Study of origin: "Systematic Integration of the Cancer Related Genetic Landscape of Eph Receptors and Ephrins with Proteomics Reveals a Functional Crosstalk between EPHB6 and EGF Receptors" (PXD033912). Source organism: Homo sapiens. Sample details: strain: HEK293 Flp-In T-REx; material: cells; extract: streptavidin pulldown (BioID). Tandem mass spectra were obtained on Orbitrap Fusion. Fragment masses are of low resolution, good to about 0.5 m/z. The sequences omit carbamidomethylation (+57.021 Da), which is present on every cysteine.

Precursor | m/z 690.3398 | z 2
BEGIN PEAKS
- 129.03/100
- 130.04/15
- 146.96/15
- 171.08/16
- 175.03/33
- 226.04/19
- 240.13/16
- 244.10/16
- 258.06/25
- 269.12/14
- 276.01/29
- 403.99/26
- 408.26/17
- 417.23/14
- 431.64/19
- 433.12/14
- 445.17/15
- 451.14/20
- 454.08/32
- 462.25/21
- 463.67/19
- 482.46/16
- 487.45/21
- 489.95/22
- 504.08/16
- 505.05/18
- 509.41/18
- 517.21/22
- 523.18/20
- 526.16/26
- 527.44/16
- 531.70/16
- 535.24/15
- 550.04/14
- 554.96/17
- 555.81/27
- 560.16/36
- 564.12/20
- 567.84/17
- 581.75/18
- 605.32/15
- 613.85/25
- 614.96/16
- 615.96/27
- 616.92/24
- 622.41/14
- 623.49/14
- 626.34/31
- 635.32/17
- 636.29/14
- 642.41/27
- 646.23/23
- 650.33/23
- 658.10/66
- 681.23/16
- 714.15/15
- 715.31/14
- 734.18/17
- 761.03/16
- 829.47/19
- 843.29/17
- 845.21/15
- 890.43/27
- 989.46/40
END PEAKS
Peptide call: M[Oxidation]DKVEDELKEK, secure, 99%
Mods: oxidation on M1
Elemental formula: C57H98N14O23S
Calculated monoisotopic mass: 1378.6650 Da
Error: +0.0 ppm
Matched intensity: 27%
Protein's organism: Homo sapiens
Explained peaks:
BEGIN PEAKS
- 129.03/100 y1-H2O+
- 130.04/15 n/a
- 146.96/15 y1+
- 171.08/16 n/a
- 175.03/33 n/a
- 226.04/19 n/a
- 240.13/16 n/a
- 244.10/16 n/a
- 258.06/25 y2-H2O+
- 269.12/14 n/a
- 276.01/29 y2+
- 403.99/26 y3+
- 408.26/17 n/a
- 417.23/14 n/a
- 431.64/19 n/a
- 433.12/14 n/a
- 445.17/15 n/a
- 451.14/20 n/a
- 454.08/32 n/a
- 462.25/21 n/a
- 463.67/19 n/a
- 482.46/16 n/a
- 487.45/21 n/a
- 489.95/22 b4+
- 504.08/16 n/a
- 505.05/18 n/a
- 509.41/18 n/a
- 517.21/22 y4+
- 523.18/20 n/a
- 526.16/26 n/a
- 527.44/16 n/a
- 531.70/16 n/a
- 535.24/15 n/a
- 550.04/14 n/a
- 554.96/17 n/a
- 555.81/27 n/a
- 560.16/36 n/a
- 564.12/20 n/a
- 567.84/17 n/a
- 581.75/18 n/a
- 605.32/15 n/a
- 613.85/25 n/a
- 614.96/16 n/a
- 615.96/27 n/a
- 616.92/24 n/a
- 622.41/14 n/a
- 623.49/14 n/a
- 626.34/31 n/a
- 635.32/17 n/a
- 636.29/14 n/a
- 642.41/27 n/a
- 646.23/23 y5+
- 650.33/23 n/a
- 658.10/66 n/a
- 681.23/16 prec-H2O++
- 714.15/15 n/a
- 715.31/14 n/a
- 734.18/17 b6+
- 761.03/16 n/a
- 829.47/19 n/a
- 843.29/17 n/a
- 845.21/15 b7-H2O+
- 890.43/27 y7+
- 989.46/40 y8+
END PEAKS